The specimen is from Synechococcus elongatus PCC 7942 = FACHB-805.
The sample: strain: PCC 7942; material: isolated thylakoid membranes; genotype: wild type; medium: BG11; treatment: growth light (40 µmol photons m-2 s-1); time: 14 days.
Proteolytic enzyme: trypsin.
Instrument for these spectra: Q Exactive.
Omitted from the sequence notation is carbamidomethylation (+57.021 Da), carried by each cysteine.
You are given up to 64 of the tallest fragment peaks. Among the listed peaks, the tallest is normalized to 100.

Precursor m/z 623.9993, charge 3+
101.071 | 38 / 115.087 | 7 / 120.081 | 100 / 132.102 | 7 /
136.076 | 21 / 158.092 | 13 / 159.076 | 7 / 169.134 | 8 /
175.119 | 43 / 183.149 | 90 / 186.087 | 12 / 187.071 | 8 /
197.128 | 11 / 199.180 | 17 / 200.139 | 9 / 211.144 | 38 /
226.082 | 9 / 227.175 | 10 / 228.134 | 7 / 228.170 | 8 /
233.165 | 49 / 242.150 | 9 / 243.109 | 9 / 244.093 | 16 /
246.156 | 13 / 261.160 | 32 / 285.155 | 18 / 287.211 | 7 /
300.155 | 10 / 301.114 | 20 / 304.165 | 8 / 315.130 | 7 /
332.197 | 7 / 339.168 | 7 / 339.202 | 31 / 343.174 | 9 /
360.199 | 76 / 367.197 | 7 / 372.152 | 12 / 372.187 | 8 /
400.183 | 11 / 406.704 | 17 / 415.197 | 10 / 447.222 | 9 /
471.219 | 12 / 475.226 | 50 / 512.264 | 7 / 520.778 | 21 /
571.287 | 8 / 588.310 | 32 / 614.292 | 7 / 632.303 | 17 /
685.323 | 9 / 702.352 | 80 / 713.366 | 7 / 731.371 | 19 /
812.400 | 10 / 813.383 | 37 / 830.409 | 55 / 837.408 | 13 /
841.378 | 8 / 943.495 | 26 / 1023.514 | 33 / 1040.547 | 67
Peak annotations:
| m/z | ion |
|---|---|
| 120.081 | F immonium |
| 183.149 | internal PL-CO |
| 702.352 | y6 |
| 360.199 | y3 |
| 1040.547 | y9 |
| 830.409 | y7 |
| 475.226 | y4 |
| 233.165 | a2 |
| 175.119 | y1 |
| 211.144 | internal PL |
| 101.071 | Q immonium |
| 813.383 | y7-NH3 |
| 1023.514 | y9-NH3 |
| 588.310 | y5 |
| 261.160 | b2 |
| 339.202 | internal PLQ |
| 943.495 | y8 |
| 520.778 | y9²⁺ |
| 301.114 | internal DQG |
| 731.371 | b7 |
| 285.155 | internal QGV |
| 632.303 | b6 |
| 406.704 | y7-H2O²⁺ |
| 244.093 | internal DQ |
| 158.092 | y1-NH3 |
| 246.156 | y2 |
| 186.087 | internal QG |
| 471.219 | internal QNLD |
| 372.152 | internal ADQG |
| 197.128 | internal VP |
| 400.183 | internal DQGV |
| 812.400 | y7-H2O |
| 300.155 | internal LAD |
| 685.323 | y6-NH3 |
| 200.139 | internal NL-CO |
| 243.109 | internal QN |
| 242.150 | internal LQ |
| 343.174 | y3-NH3 |
| 447.222 | b4 |
| 169.134 | internal VP-CO |
| 571.287 | y5-NH3 |
| 187.071 | internal AD |
| 713.366 | b7-H2O |
| 159.076 | internal AD-CO |
| 315.130 | internal ADQ |
| 332.197 | b3 |
| 228.134 | internal NL |
| 512.264 | y9-NH3²⁺ |
| 614.292 | b6-H2O |
Call: FLADQGVVPLQNLDNAR, probability 0.99
Formula: C82H132N24O26; Theoretical neutral mass: 1868.9745 Da; Bonds covered: 14 of 16; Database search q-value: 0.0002; Protein match: Secretion protein HlyD (Synpcc7942_2368, Q31KM1); Species: Synechococcus elongatus; Stretches of unproven order: F1-L2, Q5-G6